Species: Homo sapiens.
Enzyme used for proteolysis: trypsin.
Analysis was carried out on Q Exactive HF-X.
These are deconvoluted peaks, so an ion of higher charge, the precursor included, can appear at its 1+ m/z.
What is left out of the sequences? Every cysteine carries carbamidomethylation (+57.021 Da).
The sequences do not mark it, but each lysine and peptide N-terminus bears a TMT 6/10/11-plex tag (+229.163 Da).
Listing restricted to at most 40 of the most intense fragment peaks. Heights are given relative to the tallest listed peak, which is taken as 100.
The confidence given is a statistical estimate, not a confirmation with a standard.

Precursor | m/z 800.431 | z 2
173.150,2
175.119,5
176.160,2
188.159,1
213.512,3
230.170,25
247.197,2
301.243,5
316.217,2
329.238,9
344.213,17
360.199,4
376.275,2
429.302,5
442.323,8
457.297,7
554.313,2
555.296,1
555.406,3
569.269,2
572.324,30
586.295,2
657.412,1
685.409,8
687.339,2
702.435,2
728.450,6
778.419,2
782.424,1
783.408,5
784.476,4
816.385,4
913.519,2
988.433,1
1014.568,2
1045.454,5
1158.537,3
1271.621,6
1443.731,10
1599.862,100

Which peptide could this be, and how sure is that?
VLIGGDETPEGQR (0.99)

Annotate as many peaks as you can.
y1: 175.119
intact tag: 230.170
a1: 301.243
b1: 329.238
y3: 360.199
b2: 442.323
b3: 555.406
y5-NH3: 569.269
y5: 586.295
y6: 687.339
b6: 784.476
y7: 816.385
b7: 913.519
y9: 988.433
b8: 1014.568
y10: 1045.454
y11: 1158.537
y12: 1271.621
p: 1599.862

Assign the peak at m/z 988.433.
The annotation at m/z 988.433 is y9, which stands for the last 9 residues (GDETPEGQR), charge 1+.

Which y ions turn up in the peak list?
y1, y3, y5, y6, y7, y9, y10, y11 and y12.